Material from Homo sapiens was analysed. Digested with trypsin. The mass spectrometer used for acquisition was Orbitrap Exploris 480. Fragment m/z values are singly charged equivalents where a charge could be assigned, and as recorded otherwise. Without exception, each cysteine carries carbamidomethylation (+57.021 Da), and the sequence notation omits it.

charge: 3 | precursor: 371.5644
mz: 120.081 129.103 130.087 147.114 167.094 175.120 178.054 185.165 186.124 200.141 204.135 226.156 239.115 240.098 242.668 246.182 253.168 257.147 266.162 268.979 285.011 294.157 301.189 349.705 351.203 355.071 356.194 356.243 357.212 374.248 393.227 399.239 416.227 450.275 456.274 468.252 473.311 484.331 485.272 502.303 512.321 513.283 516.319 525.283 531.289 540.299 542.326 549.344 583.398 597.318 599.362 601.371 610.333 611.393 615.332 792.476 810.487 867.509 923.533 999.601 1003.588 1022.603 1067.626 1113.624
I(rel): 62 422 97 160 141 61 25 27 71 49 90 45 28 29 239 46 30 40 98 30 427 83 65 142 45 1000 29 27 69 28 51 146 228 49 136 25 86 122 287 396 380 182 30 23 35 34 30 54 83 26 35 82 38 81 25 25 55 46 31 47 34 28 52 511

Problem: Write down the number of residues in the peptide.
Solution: 9 residues long.

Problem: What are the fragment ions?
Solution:
147.114: y1 +K
246.182: y2 +V
502.303: y4 +QQ
601.371: y5 +V
301.189: y5^2
999.601: y8 +REI
399.239: b3 +IRE
512.321: b4 +I
611.393: b5 +V
867.509: b7 +QQ
129.103: y1-H2O
130.087: y1-NH3
357.212: y3-NH3
485.272: y4-NH3
253.168: b2-NH3
484.331: a4
583.398: a5
356.194: internal VQQ

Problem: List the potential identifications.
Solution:
#1 IREIVQQVK: 99%